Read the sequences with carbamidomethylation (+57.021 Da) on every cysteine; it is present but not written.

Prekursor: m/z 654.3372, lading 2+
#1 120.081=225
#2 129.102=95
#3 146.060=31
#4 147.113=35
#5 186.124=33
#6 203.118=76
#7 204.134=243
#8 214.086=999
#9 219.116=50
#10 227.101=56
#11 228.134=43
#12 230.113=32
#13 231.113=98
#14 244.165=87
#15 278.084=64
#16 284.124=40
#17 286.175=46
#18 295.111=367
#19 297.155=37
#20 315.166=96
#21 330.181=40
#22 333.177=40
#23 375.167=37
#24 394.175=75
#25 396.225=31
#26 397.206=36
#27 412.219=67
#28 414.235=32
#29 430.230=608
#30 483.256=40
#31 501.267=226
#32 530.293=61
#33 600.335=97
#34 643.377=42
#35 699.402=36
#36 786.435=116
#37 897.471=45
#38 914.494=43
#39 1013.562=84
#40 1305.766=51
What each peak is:
120.081	F immonium
129.102	y1-H2O+
147.113	y1+
186.124	y2-H2O+
204.134	y2+
227.101	internal PE
228.134	internal VQ
231.113	b2-CH4SO+
284.124	internal PEG
286.175	internal SVV
295.111	b2+
315.166	y3-H2O+
330.181	b3-CH4SO+
333.177	y3+
375.167	internal M(ox)VQ
394.175	b3+
397.206	internal VAPE
412.219	y4-H2O+
414.235	internal VQSV
430.230	y4+
483.256	y5-H2O+
501.267	y5+
600.335	y6+
699.402	y7+
786.435	y8+
897.471	y9-NH3+
914.494	y9+
1013.562	y10+
Rank 1: FM(ox)VQSVVAPEGK
ID confidence: 0.99
Alternatives: none close
Modifications: oxidation on M2 | Calculated monoisotopic mass: 1306.6591 Da | Precursor error: +0.6 ppm | Explained intensity: 66% | Bonds covered: 10 of 11 | Residues the ladder does not order: F1-M2

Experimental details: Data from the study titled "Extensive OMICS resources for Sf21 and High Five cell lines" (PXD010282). The study covers Spodoptera frugiperda and Trichoplusia ni. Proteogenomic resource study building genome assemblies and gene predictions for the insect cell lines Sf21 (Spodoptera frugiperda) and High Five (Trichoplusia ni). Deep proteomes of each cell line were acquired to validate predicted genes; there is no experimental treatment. Sample conditions: strain: Sf21; material: cells; extract: tryptic peptides, high pH reversed-phase prefractionated; method: MaxQuant Andromeda peak list, HCD FTMS. Protein digestion was performed with trypsin. Note that fragments of known charge are reported as if singly charged.